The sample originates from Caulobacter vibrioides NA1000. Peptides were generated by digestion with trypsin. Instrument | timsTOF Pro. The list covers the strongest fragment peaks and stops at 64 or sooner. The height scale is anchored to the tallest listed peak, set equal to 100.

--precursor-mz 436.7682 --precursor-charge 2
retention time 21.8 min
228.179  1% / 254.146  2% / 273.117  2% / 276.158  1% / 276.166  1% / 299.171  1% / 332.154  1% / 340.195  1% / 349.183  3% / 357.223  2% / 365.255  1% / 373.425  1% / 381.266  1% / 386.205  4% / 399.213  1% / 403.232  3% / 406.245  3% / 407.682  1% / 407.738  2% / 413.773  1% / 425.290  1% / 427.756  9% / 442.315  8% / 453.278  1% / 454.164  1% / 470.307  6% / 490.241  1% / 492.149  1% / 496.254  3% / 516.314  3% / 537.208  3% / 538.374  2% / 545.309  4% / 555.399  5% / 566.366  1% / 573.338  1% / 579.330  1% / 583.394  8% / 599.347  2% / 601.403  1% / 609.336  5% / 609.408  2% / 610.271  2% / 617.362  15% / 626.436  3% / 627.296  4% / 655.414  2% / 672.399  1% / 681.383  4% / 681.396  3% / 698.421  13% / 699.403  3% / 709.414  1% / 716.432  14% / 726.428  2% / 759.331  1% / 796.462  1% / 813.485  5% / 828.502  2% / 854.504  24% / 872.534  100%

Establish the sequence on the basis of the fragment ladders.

The neutral mass calculated from the precursor m/z 436.7682 and charge 2+ is 871.522 Da.

Reading the y ions from the C-terminus, with water plus a proton (19.018) as the start:
y? 403.232: +384.214 = an open gap
y? 516.314: +113.082 = L/I
y? 617.362: +101.048 = T
y? 716.432: +99.070 = V
Subtracting the last y ion from MH+: 156.10 = R

b ladder from the N-terminus, baseline proton = 1.007:
b? 357.223: +356.216 = an open gap
b? 470.307: +113.084 = L/I
b? 583.394: +113.087 = L/I
b? 698.421: +115.027 = D
Whole peptide (MH+, less water) minus the last b ion: 156.10 = R

Sequence matched: RVTILDR (theoretical mass 871.524 Da). These steps cannot tell L from I.

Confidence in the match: very high, 99%
Annotation:
- parent, 872.53
- y5, 617.36
- y6, 716.43
- b6, 698.42
- b5, 583.39
- a4, 442.32
- b4, 470.31
- a5, 555.40
- y3-NH3, 386.21
- y4, 516.31
- y3, 403.23
- y6-NH3, 699.40
- b6-NH3, 681.40
- b3, 357.22
- y2-NH3, 273.12
- y5-H2O, 599.35
- b3-NH3, 340.20
- b5-NH3, 566.37
- b4-NH3, 453.28
- a2, 228.18